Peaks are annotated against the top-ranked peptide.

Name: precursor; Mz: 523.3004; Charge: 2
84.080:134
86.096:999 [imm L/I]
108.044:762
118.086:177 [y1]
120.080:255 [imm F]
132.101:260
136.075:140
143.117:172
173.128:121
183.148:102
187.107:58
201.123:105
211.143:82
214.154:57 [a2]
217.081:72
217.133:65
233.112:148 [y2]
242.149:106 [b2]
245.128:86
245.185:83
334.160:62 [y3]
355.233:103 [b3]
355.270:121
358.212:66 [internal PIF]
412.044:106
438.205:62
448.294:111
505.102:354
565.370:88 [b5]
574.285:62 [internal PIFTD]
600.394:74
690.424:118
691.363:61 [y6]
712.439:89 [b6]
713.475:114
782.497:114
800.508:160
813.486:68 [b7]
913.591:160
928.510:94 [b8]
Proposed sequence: QLIPIFTDV
ID confidence: 99%
Mass error: +0.7 ppm
Bond coverage: 6 of 8
Taxon: Homo sapiens
Neutral mass: 1044.586 Da
Order taken from the database: Q1-L2, P4-I5

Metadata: organism=Homo sapiens. Experimental condition: run type: fraction series; strain: SK-N-MC expressing HLA-A*02:01; material: cells; health: Ewing sarcoma; treatment: interferon gamma; dose: 100 IU/mL; time: 24 h; extract: HLA class I peptides (bb7.2 immunoprecipitation); fraction: 9. Was there a digestion step? No, the peptides were measured without protease treatment. Data were collected with HCD fragmentation on Orbitrap Fusion.